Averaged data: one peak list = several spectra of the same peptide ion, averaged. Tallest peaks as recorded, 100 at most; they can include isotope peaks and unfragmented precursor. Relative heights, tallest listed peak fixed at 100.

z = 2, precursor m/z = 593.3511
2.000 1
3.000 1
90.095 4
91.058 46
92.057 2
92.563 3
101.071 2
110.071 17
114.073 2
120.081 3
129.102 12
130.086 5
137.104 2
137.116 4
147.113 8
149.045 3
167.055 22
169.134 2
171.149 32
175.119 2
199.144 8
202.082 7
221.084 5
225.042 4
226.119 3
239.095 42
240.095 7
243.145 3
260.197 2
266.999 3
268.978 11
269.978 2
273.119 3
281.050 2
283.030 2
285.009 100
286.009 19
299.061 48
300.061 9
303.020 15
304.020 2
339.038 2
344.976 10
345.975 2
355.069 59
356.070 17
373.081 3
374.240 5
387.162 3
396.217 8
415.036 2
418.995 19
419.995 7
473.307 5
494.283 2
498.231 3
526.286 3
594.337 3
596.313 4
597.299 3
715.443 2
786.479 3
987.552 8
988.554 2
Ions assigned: 147.113 = y1 +K, 260.197 = y2 +L, 374.240 = y3 +N, 473.307 = y4 +V, 715.443 = y6 +NK, 786.479 = y7 +A, 987.552 = y9 +SN, 494.283 = y9^2, 199.144 = b2 +VV, 129.102 = y1-H2O, 130.086 = y1-NH3, 171.149 = a2, 988.554 = y9 isotope
Sequence: VVSNANKVNLK - fairly high
Mods: none; Share of listed intensity explained: 15%; Protein's organism: Escherichia coli; Order not shown by the fragments: S3-N4, N6-K7

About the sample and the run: The specimen is from Escherichia coli. Fragmented using HCD.